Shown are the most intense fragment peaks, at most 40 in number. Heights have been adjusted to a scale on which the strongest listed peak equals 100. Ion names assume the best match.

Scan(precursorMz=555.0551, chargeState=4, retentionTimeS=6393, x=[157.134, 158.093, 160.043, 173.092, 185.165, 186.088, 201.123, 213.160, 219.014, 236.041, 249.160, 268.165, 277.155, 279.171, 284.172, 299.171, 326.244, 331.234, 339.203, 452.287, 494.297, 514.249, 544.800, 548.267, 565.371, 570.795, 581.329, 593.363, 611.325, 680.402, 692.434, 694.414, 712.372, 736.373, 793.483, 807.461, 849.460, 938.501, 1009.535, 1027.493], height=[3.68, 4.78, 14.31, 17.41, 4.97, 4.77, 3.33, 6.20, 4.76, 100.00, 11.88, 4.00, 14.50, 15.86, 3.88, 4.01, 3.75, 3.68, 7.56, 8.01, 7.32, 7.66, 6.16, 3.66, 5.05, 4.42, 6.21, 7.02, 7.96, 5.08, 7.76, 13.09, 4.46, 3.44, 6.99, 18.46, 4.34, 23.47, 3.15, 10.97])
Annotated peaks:
y2: 284.172
y6: 611.325
y7: 712.372
y10: 1027.493
y10 2+: 514.249
y11 2+: 570.795
b5: 452.287
b6: 565.371
b7: 694.414
b8: 793.483
Call: IPVAAIEVVNAISNNTGGNVHK
How sure: very likely
Alternatives: none
Molecular formula: C96H161N29O31 | Mass error: -0.0 ppm | Explained intensity: 18% | Source protein: methylmalonyl-CoA mutase (NEMVEDRAFT_v1g238314, A7RHJ6) | Protein positions: 775-796 | Measured neutral mass: 2216.191 Da

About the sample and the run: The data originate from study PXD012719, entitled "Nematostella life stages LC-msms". Taxon: Nematostella vectensis. Digest: trypsin. Setup: Q Exactive, HCD.